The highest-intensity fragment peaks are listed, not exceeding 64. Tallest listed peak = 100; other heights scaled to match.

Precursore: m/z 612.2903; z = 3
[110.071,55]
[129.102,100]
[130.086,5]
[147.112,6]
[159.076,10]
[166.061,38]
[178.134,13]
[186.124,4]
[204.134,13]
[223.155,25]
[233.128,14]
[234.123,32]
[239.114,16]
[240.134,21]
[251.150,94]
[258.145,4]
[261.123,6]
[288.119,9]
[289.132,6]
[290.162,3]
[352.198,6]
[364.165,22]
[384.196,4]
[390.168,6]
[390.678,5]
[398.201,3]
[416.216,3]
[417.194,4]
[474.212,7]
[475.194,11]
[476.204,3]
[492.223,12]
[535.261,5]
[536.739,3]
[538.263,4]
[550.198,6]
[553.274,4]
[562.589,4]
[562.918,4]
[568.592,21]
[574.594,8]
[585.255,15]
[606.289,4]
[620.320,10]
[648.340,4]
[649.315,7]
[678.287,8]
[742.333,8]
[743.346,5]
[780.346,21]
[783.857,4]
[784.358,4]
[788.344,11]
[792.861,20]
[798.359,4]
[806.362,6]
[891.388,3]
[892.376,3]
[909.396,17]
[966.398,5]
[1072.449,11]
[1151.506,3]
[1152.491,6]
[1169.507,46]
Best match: LHTGEKPYEC[Carbamidomethyl]KQC[Carbamidomethyl]GK 0.99
Formula: C77H123N23O25S2
Precursor error: -0.6 ppm
Matched intensity: 80%
Precursor neutral mass: 1833.849 Da
What each peak is:
[110.071,55] imm. H
[129.102,100] y(1)-H2O
[130.086,5] y(1)-NH3
[147.112,6] y(1)
[159.076,10] internal TG
[166.061,38] ?
[178.134,13] ?
[186.124,4] y(2)-H2O
[204.134,13] y(2)
[223.155,25] a(2)
[233.128,14] internal PY-CO
[234.123,32] ?
[239.114,16] internal HT
[240.134,21] internal EK-H2O
[251.150,94] b(2)
[258.145,4] internal EK
[261.123,6] internal PY
[288.119,9] internal TGE
[289.132,6] internal C[Carbamidomethyl]K
[290.162,3] ?
[352.198,6] b(3)
[364.165,22] y(3)
[384.196,4] ?
[390.168,6] internal PYE
[390.678,5] y(6) 2+
[398.201,3] ?
[416.216,3] internal TGEK
[417.194,4] internal C[Carbamidomethyl]KQ
[474.212,7] y(4)-H2O
[475.194,11] y(4)-NH3
[476.204,3] ?
[492.223,12] y(4)
[535.261,5] ?
[536.739,3] y(8) 2+
[538.263,4] b(5)
[550.198,6] internal PYEC[Carbamidomethyl]
[553.274,4] ?
[562.589,4] ?
[562.918,4] ?
[568.592,21] ?
[574.594,8] y(14) 3+
[585.255,15] y(9) 2+
[606.289,4] prec-H2O 3+
[620.320,10] y(5)
[648.340,4] b(6)-H2O
[649.315,7] y(10) 2+
[678.287,8] internal PYEC[Carbamidomethyl]K
[742.333,8] y(12) 2+
[743.346,5] ?
[780.346,21] y(6)
[783.857,4] y(13)-H2O 2+
[784.358,4] y(13)-NH3 2+
[788.344,11] ?
[792.861,20] y(13) 2+
[798.359,4] ?
[806.362,6] ?
[891.388,3] y(7)-H2O
[892.376,3] y(7)-NH3
[909.396,17] y(7)
[966.398,5] ?
[1072.449,11] y(8)
[1151.506,3] y(9)-H2O
[1152.491,6] y(9)-NH3
[1169.507,46] y(9)

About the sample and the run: Conditions of this sample: run type: standard. Fragmentation: HCD. Material: synthetic peptides.